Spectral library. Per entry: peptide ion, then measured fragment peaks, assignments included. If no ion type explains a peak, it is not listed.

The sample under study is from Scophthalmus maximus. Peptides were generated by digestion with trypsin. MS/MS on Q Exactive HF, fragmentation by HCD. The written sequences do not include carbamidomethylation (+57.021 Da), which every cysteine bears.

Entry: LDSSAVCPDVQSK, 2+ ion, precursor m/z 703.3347
	833.382 / 100 = y7
	673.351 / 75 = y6
	932.451 / 57 = y8
	229.119 / 28 = b2
	1003.488 / 25 = y9
	1177.551 / 21 = y11
	1090.519 / 16 = y10
	474.219 / 13 = b5
	201.123 / 12 = a2
	362.203 / 12 = y3
	345.176 / 11 = y3-NH3
	361.135 / 11 = DSSA internal
	1292.576 / 11 = y12
	816.354 / 11 = y7-NH3
	461.272 / 11 = y4
	228.098 / 11 = SSA-H2O internal
	316.150 / 10 = b3
	456.210 / 9 = b5-H2O
	234.145 / 9 = y2
	246.108 / 7 = SSA internal
	385.173 / 7 = b4-H2O
	129.102 / 6 = y1-H2O
	147.113 / 6 = y1
	573.286 / 6 = b6
	815.366 / 5 = y7-H2O
	417.194 / 5 = y7++
	198.088 / 5 = QS-H2O internal
	694.328 / 5 = precursor-H2O++
	157.061 / 4 = SS-H2O internal
	576.295 / 4 = y5
	555.283 / 4 = b6-H2O
	446.226 / 4 = a5
	440.212 / 4 = PDVQ internal
	344.193 / 4 = y3-H2O
	298.141 / 4 = b3-H2O
	472.183 / 4 = VCPD internal
	312.155 / 3 = PDV internal
	258.143 / 3 = SAV internal
	260.106 / 3 = VC internal
	133.042 / 3 = imm C(cam)
	733.316 / 3 = b7
	589.279 / 2 = y11++
	655.338 / 2 = y6-H2O
	203.065 / 2 = DS internal
	147.075 / 2 = SS-CO internal
	175.071 / 2 = SS internal
	466.728 / 2 = y8++
	130.086 / 2 = y1-NH3
	216.097 / 2 = QS internal
	705.320 / 2 = a7
Conf.: high, 99%

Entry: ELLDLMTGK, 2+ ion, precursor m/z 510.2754
	664.333 / 100 = y6
	777.417 / 75 = y7
	215.139 / 73 = a2
	549.306 / 43 = y5
	305.182 / 40 = y3
	436.223 / 37 = y4
	453.234 / 25 = b4-H2O
	243.134 / 23 = b2
	229.118 / 21 = LD internal
	204.134 / 19 = y2
	225.123 / 12 = b2-H2O
	338.208 / 11 = b3-H2O
	129.102 / 10 = y1-H2O
	147.113 / 10 = y1
	201.123 / 7 = LD-CO internal
	389.212 / 7 = y7++
	342.201 / 6 = LLD internal
	646.322 / 5 = y6-H2O
	566.321 / 5 = b5-H2O
	186.124 / 5 = y2-H2O
	759.411 / 5 = y7-H2O
	418.214 / 4 = y4-H2O
	130.086 / 3 = y1-NH3
	287.171 / 3 = y3-H2O
	360.159 / 3 = DLM internal
	233.095 / 2 = MT internal
	245.132 / 1 = LM internal
	187.108 / 1 = y2-NH3
	445.755 / 1 = y8++
	380.208 / 1 = y7-H2O++
	471.246 / 1 = b4
	217.136 / 1 = LM-CO internal
	531.297 / 1 = y5-H2O
	346.178 / 1 = LMT internal
Conf.: high, 99%

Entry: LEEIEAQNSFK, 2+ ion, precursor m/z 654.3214
	243.134 / 100 = b2
	215.139 / 93 = a2
	823.394 / 91 = y7
	1065.522 / 73 = y9
	372.177 / 64 = b3
	694.350 / 52 = y6
	936.478 / 50 = y8
	129.102 / 26 = y1-H2O
	147.113 / 24 = y1
	495.257 / 19 = y4
	1194.576 / 13 = y10
	403.201 / 12 = y7-H2O++
	354.164 / 11 = b3-H2O
	381.212 / 10 = y3
	1047.520 / 8 = y9-H2O
	805.385 / 7 = y7-H2O
	130.086 / 7 = y1-NH3
	1176.558 / 7 = y10-H2O
Conf.: fairly high, 90%